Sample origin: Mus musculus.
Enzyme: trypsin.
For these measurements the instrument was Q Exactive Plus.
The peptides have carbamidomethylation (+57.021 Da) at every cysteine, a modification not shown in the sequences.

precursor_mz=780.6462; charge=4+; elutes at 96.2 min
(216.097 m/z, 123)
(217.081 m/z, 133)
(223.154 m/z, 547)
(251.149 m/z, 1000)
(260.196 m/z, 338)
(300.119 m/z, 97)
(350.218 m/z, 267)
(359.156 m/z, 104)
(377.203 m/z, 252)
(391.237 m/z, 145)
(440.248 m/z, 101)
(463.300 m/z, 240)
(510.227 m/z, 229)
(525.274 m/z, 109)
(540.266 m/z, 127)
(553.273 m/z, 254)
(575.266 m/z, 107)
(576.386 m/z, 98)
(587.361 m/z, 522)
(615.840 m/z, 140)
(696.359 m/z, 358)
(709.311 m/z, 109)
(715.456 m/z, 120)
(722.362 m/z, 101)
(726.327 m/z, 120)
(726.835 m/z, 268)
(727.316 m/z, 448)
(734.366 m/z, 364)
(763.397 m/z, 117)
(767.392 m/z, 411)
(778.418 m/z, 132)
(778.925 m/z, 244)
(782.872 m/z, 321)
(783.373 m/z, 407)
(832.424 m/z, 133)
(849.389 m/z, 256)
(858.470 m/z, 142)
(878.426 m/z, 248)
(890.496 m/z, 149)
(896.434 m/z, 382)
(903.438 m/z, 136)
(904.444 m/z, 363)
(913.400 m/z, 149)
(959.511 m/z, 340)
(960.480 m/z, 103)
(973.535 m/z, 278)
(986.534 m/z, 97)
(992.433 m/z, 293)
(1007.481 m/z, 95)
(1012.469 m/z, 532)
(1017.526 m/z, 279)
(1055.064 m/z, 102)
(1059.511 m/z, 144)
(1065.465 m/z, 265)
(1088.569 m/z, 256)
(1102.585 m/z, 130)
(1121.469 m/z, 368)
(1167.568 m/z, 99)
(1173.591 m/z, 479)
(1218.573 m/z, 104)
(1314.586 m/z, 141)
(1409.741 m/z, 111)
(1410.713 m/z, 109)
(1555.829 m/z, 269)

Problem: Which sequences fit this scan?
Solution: HLCTNTWVHSTNIPIDKEEEKPVMLK
Posterior probability: 99%

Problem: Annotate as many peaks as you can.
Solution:
y2 260.196
y3 391.237
y5 587.361
y6 715.456
y8 973.535
y9 1102.585
y10++ 615.840
y13 1555.829
y13++ 778.418
b2 251.149
b6 727.316
b7 913.400
b8 1012.469
b9++ 575.266
b12++ 726.327
b13++ 782.872
b6-H2O 709.311
a2 223.154
y13++ 13C 778.925
b13++ 13C 783.373

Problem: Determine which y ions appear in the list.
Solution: y2, y3, y5, y6, y8, y9, y10 and y13.

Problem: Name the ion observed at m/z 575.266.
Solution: m/z 575.266 = b9++; the first 9 residues (HLCTNTWVH), charge 2+.

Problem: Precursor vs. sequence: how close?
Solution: The calculated value is m/z 780.6468, and the resulting error is -0.7 ppm.